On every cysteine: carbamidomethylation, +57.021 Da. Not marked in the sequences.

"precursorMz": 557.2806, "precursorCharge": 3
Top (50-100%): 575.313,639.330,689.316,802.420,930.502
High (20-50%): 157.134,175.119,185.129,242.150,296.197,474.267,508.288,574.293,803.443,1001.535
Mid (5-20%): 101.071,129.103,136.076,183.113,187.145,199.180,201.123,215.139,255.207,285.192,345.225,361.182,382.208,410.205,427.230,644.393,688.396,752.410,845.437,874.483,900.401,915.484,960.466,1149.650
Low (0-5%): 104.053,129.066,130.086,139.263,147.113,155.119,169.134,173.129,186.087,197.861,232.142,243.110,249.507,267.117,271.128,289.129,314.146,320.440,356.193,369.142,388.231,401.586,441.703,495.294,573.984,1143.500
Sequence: KQQESDTTIMYLGR (almost certain, 99%)
Modifications: none
Formula: C70H116N20O25S
Bonds covered: 7 of 13
Organism: Drosophila melanogaster
Matched peaks: immonium Q (101.071) | immonium M (104.053) | immonium Y (136.076) | y1 (175.119) | y2 (232.142) | y3 (345.225) | y7^2 (427.230) | y4 (508.288) | y5 (639.330) | y6 (752.410) | b8-H2O (900.401)
Further peaks fit a co-eluting peptide: LAGANLTLADR/2 at m/z 557.82, with b2 (185.129) | b3 (242.150) | y3 (361.182) | y4 (474.267) | y5 (575.313) | y6 (688.396) | y9 (930.502) | y10 (1001.535)

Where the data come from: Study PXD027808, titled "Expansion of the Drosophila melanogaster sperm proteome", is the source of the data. Species sampled: Drosophila melanogaster. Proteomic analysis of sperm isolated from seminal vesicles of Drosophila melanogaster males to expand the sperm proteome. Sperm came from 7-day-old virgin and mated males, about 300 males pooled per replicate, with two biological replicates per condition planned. Experimental condition: strain: w1118; material: sperm from seminal vesicles; time: 7 days old; medium: cornmeal medium. enzyme=trypsin. The measurements were made on Q Exactive.